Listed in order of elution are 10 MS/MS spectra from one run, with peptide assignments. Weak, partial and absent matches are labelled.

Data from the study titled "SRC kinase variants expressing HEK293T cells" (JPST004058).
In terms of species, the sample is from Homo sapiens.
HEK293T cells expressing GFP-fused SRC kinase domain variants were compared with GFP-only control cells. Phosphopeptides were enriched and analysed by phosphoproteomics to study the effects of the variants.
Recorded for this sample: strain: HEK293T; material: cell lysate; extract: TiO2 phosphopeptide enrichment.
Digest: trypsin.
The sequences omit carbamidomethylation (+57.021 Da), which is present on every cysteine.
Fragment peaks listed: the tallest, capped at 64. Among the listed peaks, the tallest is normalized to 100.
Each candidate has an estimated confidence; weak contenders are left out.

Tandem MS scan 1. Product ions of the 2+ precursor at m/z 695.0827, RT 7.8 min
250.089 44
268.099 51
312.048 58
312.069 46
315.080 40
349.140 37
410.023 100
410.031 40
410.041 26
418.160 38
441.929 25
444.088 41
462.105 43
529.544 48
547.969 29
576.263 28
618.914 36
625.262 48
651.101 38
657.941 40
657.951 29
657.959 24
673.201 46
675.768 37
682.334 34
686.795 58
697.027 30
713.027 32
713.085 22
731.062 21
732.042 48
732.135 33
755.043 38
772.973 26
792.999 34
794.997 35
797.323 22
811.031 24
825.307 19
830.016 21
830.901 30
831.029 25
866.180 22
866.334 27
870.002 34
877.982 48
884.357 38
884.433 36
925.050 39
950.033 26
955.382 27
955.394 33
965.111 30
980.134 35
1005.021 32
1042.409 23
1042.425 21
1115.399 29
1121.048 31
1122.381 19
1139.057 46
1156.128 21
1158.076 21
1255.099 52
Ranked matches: unassigned

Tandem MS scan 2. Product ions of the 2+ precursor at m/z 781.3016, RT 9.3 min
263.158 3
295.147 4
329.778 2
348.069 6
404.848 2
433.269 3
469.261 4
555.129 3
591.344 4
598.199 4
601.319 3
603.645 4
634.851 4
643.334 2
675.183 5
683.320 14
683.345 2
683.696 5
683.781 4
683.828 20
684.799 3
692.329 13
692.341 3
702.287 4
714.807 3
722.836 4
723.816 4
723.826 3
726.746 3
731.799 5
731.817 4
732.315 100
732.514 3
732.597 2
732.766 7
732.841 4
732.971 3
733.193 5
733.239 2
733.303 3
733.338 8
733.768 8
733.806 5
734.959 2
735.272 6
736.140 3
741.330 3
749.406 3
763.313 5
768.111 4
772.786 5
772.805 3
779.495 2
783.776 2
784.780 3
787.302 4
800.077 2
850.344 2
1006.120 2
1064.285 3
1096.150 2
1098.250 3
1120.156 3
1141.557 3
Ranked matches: no peptide assigned

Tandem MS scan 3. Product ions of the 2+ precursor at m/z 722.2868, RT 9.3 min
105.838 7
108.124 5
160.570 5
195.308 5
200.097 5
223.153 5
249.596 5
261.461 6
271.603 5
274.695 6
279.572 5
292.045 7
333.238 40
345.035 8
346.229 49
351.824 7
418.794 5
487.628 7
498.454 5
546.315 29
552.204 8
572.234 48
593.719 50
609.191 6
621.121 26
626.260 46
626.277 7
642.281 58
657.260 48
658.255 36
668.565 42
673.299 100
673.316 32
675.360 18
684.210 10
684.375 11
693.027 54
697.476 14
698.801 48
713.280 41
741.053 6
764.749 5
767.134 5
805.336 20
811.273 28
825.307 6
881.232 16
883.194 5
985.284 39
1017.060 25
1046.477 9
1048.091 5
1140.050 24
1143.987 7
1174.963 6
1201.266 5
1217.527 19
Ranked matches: no reliable match

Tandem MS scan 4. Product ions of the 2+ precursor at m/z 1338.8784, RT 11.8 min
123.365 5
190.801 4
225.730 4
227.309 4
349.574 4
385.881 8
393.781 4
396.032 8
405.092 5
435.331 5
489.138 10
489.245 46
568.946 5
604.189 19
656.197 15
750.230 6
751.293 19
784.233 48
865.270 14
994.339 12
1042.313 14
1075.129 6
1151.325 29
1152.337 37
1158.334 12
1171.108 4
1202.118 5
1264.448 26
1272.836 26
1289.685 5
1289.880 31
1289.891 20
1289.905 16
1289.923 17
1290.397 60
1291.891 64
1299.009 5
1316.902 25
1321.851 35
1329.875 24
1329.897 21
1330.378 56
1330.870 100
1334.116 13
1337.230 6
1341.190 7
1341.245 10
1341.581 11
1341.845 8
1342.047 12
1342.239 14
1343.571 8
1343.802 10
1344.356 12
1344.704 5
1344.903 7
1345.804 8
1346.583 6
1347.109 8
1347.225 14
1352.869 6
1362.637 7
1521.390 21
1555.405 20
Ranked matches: none found

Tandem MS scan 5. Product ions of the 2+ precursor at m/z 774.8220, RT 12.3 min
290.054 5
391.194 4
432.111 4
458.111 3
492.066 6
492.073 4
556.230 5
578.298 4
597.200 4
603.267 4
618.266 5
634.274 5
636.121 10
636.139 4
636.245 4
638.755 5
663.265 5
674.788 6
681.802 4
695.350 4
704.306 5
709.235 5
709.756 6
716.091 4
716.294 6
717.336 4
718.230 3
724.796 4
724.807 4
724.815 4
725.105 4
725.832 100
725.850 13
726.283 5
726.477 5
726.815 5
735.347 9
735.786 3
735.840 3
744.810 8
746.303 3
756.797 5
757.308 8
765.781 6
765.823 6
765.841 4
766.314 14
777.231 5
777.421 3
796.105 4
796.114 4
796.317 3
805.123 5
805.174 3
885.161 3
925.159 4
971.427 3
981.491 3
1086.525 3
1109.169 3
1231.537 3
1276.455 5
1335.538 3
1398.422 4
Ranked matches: not identified

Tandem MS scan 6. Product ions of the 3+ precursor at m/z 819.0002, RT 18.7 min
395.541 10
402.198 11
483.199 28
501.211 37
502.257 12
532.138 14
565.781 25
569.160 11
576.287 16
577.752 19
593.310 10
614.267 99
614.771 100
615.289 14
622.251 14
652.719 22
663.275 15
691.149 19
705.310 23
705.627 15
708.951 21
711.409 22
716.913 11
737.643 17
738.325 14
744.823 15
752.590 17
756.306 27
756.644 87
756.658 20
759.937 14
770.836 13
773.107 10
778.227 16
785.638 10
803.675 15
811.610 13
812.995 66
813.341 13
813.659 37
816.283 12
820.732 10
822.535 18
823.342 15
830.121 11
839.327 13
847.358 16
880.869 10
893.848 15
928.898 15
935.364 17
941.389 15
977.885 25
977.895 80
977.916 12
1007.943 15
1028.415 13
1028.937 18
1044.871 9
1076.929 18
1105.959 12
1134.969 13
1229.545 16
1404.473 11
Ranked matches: no peptide assigned

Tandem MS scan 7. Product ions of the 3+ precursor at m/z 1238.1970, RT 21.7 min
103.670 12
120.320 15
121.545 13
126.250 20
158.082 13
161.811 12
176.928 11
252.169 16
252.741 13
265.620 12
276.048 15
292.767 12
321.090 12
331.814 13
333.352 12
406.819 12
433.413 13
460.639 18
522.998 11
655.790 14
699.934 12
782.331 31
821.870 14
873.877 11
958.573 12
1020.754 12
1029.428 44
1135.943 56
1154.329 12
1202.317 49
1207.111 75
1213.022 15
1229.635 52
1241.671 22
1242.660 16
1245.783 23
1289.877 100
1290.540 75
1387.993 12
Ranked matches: none found

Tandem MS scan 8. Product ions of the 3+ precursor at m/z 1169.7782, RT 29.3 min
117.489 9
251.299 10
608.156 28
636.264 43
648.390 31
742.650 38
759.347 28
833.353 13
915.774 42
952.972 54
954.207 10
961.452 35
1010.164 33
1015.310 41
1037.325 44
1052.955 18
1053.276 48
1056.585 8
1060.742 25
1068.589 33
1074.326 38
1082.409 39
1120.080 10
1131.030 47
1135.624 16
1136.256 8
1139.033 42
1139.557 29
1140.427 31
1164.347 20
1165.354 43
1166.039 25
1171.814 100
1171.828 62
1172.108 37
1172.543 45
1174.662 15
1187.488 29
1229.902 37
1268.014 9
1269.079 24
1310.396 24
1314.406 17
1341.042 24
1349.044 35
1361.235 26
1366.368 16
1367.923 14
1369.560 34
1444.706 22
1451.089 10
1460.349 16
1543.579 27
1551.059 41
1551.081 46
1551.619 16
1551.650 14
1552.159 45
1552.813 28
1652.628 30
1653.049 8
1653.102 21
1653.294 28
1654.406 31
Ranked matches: no peptide assigned

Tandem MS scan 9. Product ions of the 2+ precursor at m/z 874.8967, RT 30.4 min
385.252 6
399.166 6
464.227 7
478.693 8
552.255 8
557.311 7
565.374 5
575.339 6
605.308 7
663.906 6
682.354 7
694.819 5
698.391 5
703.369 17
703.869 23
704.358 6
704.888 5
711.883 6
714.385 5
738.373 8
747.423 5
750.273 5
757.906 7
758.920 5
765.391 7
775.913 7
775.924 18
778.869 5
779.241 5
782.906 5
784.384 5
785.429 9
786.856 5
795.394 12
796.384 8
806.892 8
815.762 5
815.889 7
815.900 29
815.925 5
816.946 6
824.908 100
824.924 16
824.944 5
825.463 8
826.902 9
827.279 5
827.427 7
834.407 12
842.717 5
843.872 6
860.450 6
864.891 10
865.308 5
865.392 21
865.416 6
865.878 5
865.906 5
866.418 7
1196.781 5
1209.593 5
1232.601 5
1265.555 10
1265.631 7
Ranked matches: {"EAADWVSGHFPS[+79.9663]PIR": "40%", "something else": "60%"}
Peak annotations:
385.252 6 y3
399.166 6 unassigned
464.227 7 unassigned
478.693 8 unassigned
552.255 8 y4
557.311 7 unassigned
565.374 5 unassigned
575.339 6 unassigned
605.308 7 unassigned
663.906 6 unassigned
682.354 7 unassigned
694.819 5 unassigned
698.391 5 y6-H3PO4
703.369 17 unassigned
703.869 23 unassigned
704.358 6 unassigned
704.888 5 unassigned
711.883 6 unassigned
714.385 5 unassigned
738.373 8 unassigned
747.423 5 unassigned
750.273 5 unassigned
757.906 7 unassigned
758.920 5 unassigned
765.391 7 unassigned
775.913 7 unassigned
775.924 18 unassigned
778.869 5 unassigned
779.241 5 unassigned
782.906 5 unassigned
784.384 5 unassigned
785.429 9 unassigned
786.856 5 unassigned
795.394 12 unassigned
796.384 8 y6
806.892 8 unassigned
815.762 5 unassigned
815.889 7 unassigned
815.900 29 unassigned
815.925 5 unassigned
816.946 6 unassigned
824.908 100 unassigned
824.924 16 unassigned
824.944 5 unassigned
825.463 8 unassigned
826.902 9 unassigned
827.279 5 unassigned
827.427 7 unassigned
834.407 12 unassigned
842.717 5 unassigned
843.872 6 unassigned
860.450 6 unassigned
864.891 10 unassigned
865.308 5 unassigned
865.392 21 unassigned
865.416 6 unassigned
865.878 5 precursor-H2O++
865.906 5 unassigned
866.418 7 unassigned
1196.781 5 unassigned
1209.593 5 unassigned
1232.601 5 unassigned
1265.555 10 unassigned
1265.631 7 unassigned

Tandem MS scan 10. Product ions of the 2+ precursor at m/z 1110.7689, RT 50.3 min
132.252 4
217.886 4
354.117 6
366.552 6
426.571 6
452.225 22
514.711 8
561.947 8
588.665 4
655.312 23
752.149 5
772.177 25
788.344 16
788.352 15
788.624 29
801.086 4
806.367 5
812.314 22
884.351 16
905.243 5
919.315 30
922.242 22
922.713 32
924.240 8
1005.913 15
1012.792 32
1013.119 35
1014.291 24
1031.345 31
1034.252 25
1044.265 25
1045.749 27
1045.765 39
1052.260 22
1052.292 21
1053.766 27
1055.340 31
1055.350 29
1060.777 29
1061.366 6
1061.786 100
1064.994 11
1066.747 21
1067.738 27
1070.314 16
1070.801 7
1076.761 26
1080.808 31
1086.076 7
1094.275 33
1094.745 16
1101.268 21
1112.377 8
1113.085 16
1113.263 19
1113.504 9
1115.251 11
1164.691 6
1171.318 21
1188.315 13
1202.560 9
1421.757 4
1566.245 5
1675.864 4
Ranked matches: unidentified